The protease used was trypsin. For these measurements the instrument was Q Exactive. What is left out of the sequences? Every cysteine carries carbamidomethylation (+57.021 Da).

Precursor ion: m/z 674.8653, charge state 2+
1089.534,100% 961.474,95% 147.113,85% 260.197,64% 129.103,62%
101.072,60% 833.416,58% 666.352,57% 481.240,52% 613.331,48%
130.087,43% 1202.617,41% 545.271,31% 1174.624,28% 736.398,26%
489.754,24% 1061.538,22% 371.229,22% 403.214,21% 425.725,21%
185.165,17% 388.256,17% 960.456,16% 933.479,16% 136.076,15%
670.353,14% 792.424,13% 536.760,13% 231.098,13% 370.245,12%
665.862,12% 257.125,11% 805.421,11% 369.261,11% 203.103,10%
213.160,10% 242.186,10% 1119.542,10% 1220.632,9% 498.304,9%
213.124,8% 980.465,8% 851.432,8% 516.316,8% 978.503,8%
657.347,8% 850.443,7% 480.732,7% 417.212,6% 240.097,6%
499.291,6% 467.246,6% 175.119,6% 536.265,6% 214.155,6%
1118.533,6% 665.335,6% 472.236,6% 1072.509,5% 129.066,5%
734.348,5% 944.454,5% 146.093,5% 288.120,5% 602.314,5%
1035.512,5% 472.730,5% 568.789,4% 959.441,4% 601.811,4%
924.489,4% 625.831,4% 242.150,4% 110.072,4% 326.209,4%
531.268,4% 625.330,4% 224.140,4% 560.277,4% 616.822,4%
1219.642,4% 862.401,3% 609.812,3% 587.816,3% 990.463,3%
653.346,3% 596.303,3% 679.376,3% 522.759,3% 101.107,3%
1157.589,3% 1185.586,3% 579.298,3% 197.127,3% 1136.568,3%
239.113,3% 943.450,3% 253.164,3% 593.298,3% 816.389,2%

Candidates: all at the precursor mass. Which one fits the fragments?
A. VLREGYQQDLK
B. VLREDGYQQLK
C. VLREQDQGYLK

B fits best.

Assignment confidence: confident
Identified fragments:
- y1, 147.113
- y2, 260.197
- y3, 388.256
- y4, 516.316
- y5, 679.376
- y6, 736.398
- y7, 851.432
- y8, 980.465
- y9, 1136.568
- y9^2+, 568.789
- y10^2+, 625.330
- b2, 213.160
- b3, 369.261
- b4, 498.304
- b5, 613.331
- b6, 670.353
- b7, 833.416
- b7^2+, 417.212
- b8, 961.474
- b8^2+, 481.240
- b9, 1089.534
- b9^2+, 545.271
- b10, 1202.617
- b10^2+, 601.811
- y1-H2O, 129.103
- y1-NH3, 130.087
- y2-H2O, 242.186
- y3-H2O, 370.245
- y3-NH3, 371.229
- y4-NH3, 499.291
- y9-NH3, 1119.542
- y9-NH3^2+, 560.277
- y10-NH3^2+, 616.822
- b5-NH3, 596.303
- b7-NH3, 816.389
- b8-NH3, 944.454
- b8-H2O^2+, 472.236
- b8-NH3^2+, 472.730
- b9-NH3, 1072.509
- b9-H2O^2+, 536.265
- b9-NH3^2+, 536.760
- b10-NH3, 1185.586
- b10-NH3^2+, 593.298
- a2, 185.165
- a7, 805.421
- a8, 933.479
- a9, 1061.538
- a10, 1174.624
- precursor-H2O^2+, 665.862
- precursor-NH3^2+, 666.352
- QL-CO internal, 214.155
- QL internal, 242.150
- QQ internal, 257.125
- immonium Q, 101.072
- immonium K, 101.107
- immonium Y, 136.076
- b10^2+ 13C, 602.314
- y10^2+ 13C, 625.831